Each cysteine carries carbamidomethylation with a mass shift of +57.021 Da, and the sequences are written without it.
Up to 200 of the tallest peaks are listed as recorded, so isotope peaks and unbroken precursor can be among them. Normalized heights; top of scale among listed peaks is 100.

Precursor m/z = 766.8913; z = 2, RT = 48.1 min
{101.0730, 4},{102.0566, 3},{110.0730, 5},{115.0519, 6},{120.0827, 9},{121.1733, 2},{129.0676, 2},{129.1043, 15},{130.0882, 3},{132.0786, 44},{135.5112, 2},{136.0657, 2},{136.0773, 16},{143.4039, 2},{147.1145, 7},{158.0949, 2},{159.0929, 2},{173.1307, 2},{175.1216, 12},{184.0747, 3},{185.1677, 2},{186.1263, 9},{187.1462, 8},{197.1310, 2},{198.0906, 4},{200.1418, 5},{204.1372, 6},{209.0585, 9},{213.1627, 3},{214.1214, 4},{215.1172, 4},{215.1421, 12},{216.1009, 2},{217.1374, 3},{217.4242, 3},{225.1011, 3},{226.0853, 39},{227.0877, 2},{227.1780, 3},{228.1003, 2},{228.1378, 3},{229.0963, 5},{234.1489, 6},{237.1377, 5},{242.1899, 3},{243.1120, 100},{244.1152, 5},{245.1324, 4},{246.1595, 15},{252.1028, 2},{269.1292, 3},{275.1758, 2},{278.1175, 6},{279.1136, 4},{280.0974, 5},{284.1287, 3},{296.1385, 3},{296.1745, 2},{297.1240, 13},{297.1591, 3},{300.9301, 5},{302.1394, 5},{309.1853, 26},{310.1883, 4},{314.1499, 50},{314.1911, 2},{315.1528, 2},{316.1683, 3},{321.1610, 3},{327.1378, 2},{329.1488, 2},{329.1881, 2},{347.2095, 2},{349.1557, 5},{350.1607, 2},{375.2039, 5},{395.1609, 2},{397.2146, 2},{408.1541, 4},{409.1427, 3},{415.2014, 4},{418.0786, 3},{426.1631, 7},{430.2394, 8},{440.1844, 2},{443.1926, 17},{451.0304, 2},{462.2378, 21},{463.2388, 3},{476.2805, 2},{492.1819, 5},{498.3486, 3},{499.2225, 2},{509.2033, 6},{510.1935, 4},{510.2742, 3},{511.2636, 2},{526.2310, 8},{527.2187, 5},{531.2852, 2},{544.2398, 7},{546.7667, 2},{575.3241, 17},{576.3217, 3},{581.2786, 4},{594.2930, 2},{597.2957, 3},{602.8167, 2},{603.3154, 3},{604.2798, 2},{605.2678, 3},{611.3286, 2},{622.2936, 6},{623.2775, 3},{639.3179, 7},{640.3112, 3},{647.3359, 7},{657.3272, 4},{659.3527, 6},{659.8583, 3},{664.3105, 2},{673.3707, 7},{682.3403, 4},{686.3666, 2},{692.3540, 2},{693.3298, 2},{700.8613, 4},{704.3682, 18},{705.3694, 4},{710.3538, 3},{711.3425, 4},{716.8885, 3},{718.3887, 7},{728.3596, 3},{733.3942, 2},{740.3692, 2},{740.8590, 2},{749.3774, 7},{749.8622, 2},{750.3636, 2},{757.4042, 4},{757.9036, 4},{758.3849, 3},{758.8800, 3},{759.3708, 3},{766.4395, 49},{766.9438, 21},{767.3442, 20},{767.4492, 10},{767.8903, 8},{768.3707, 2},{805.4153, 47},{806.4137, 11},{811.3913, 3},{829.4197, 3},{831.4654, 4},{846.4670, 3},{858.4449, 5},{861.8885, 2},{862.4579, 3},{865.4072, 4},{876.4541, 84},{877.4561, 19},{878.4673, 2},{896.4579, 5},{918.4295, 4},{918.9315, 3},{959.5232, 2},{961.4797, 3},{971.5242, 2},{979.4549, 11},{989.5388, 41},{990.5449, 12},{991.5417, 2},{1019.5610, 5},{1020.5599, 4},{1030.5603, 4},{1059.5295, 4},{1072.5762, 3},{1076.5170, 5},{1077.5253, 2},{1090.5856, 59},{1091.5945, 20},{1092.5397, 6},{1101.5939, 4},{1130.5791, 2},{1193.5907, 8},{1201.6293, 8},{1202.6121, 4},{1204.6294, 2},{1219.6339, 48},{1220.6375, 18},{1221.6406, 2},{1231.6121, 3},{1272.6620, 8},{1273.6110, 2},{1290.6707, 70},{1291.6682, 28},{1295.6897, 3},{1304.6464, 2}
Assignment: NQAETLATEISEAR [firm]
PTMs: none | Chemical formula: C62H105N19O26 | Error: +13.2 ppm | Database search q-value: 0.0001 | Protein's organism: Carnobacterium maltaromaticum | Observed mass: 1531.768 Da | Residues whose order the peaks leave open: N1-Q2
Ion assignments: 101.07 [imm. Q], 102.06 [imm. E], 158.09 [y1-NH3], 175.12 [y1], 187.15 [internal TL-CO], 197.13 [internal TL-H2O], 215.12 [a2], 215.14 [internal TL], 225.10 [b2-H2O], 226.09 [b2-NH3], 227.09 [b2-NH3 13C], 243.11 [b2], 244.12 [b2 13C], 246.16 [y2], 284.13 [internal AET-H2O], 296.14 [b3-H2O], 297.12 [b3-NH3], 302.14 [internal AET], 314.15 [b3], 315.15 [b3 13C], 329.15 [internal QAE], 375.20 [y3], 415.20 [a4], 426.16 [b4-NH3], 443.19 [b4], 462.24 [y4], 463.24 [y4 13C], 526.23 [b5-H2O], 527.22 [b5-NH3], 544.24 [b5], 575.32 [y5], 639.32 [b6-H2O], 657.33 [b6], 700.86 [y13-H2O++], 704.37 [y6], 705.37 [y6 13C], 710.35 [b7-H2O], 711.34 [b7-NH3], 728.36 [b7], 758.38 [precursor-NH3++], 758.88 [precursor-NH3++ 13C], 805.42 [y7], 806.41 [y7 13C], 829.42 [b8], 858.44 [y8-H2O], 876.45 [y8], 877.46 [y8 13C], 878.47 [y8 13C2], 971.52 [y9-H2O], 989.54 [y9], 990.54 [y9 13C], 991.54 [y9 13C2], 1072.58 [y10-H2O], 1090.59 [y10], 1091.59 [y10 13C], 1201.63 [y11-H2O], 1202.61 [y11-NH3], 1219.63 [y11], 1220.64 [y11 13C], 1221.64 [y11 13C2], 1272.66 [y12-H2O], 1290.67 [y12], 1291.67 [y12 13C]

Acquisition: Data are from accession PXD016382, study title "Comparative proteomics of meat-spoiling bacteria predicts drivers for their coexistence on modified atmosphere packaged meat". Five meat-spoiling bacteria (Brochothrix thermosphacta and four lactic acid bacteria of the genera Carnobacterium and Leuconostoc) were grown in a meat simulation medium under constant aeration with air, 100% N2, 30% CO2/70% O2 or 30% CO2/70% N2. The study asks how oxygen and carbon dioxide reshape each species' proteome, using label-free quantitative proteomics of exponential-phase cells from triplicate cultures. Conditions of this sample: material: bacterial cells; medium: meat simulation medium; time: exponential growth phase. Proteolysis was carried out with trypsin. The spectra come from Q Exactive HF-X, and fragmentation was by HCD.